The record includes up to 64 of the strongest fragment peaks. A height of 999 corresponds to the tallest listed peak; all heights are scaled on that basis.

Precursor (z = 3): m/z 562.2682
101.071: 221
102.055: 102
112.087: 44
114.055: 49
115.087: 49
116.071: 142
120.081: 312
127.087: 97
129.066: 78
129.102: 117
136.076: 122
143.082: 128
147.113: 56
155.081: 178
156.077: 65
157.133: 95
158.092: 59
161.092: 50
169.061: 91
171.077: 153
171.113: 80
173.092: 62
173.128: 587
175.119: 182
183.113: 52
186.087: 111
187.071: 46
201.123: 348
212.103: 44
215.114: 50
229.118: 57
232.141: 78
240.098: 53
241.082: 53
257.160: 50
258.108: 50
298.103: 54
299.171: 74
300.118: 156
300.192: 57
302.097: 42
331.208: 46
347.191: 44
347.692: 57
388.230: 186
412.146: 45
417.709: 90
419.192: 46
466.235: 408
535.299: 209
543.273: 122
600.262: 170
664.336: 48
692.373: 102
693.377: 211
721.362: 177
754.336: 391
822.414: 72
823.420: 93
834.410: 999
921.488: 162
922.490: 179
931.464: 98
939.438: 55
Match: IGQEGDPGPP(ox)GEFGVGR [fairly high, 90%]
Chemical formula: C72H109N21O26
Theoretical neutral mass: 1683.7853 Da
Precursor error: -1.5 ppm
Matched intensity: 62%
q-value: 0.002
Source protein: BMA-EMB-9, isoform a (Bma-emb-9, A0A1I9G4A2)
Residues: 350-366
Taxon: Brugia malayi
Observed mass: 1683.783 Da
Residues whose order the peaks leave open: I1-G2, E4-D6, P7-G8
Peak annotations:
834.410: y8
466.235: y9(2+)
754.336: b8
120.081: immonium F
101.071: immonium Q
535.299: y5
388.230: y4
175.119: y1
155.081: int(PG)
721.362: y7
600.262: b6
300.118: int(P(ox)GE)
171.077: int(P(ox)G)
143.082: int(P(ox)G-CO)
543.273: y11(2+)
186.087: int(GQ)
102.055: immonium E
931.464: y9
127.087: int(PG-CO)
169.061: int(EG-H2O)
417.709: y8(2+)
171.113: b2
232.141: y2
299.171: b3
158.092: y1-NH3
240.098: int(QE-H2O)
258.108: int(QE)
215.114: y2-NH3
664.336: y6
187.071: int(EG)
331.208: y3
112.087: immonium R-NH3
302.097: int(EGD)

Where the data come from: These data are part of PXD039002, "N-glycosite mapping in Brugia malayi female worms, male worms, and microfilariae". Species of origin: Brugia malayi. Recorded for this sample: material: whole worms; time: adult male; treatment: PNGase F deglycosylation in 18O water; extract: total tryptic peptides (no enrichment). Cleaved with trypsin. Instrument for these spectra: Q Exactive.